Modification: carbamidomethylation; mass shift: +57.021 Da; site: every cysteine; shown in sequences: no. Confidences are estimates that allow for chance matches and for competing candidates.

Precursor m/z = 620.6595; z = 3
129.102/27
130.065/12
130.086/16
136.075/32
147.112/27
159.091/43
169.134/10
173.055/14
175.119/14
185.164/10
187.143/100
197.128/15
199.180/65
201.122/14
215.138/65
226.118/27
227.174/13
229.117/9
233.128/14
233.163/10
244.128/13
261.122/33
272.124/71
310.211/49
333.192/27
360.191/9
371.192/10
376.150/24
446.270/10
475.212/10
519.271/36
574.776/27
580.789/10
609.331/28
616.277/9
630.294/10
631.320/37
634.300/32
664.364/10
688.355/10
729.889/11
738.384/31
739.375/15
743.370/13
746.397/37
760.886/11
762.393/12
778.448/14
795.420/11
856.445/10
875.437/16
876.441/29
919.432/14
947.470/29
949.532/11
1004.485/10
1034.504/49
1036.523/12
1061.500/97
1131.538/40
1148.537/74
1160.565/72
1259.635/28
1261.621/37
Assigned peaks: y1 at 147.11 | y2 at 333.19 | y3 at 519.27 | y4 at 634.30 | y5 at 762.39 | y6 at 876.44 | y7 at 947.47 | y8 at 1034.50 | y9 at 1148.54 | y9²⁺ at 574.78 | y10 at 1261.62 | y10²⁺ at 631.32 | y12²⁺ at 738.38 | b2 at 173.06 | b3 at 272.12 | y1-H2O at 129.10 | y1-NH3 at 130.09 | a3 at 244.13 | imm W at 159.09
Matches:
1) GDVLTLLNSANKDWWK [confident]
PTMs: none; Explained intensity: 37%; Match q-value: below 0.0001; Protein: SPTA (MEDL_68691, A0A8S3VPY6); Species: Mytilus edulis; Order taken from the database: G1-D2, T5-L6
Probable co-eluting peptide: ILDPYVVGEEHYTVAR [z=3] - y1 at 175.12 | b2 at 227.17 | y4 at 446.27 | y5 at 609.33 | y6 at 746.40 | y7 at 875.44 | y8 at 1004.49 | y9 at 1061.50 | y10 at 1160.57 | y11 at 1259.64

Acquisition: The sample was taken from Mytilus edulis. The sample: material: digestive gland mitochondria; extract: phosphoprotein enrichment; treatment: hypoxia-reoxygenation (10 min anoxia, 15 min reoxygenation). Peptides were generated by digestion with trypsin. Instrument used: Q Exactive.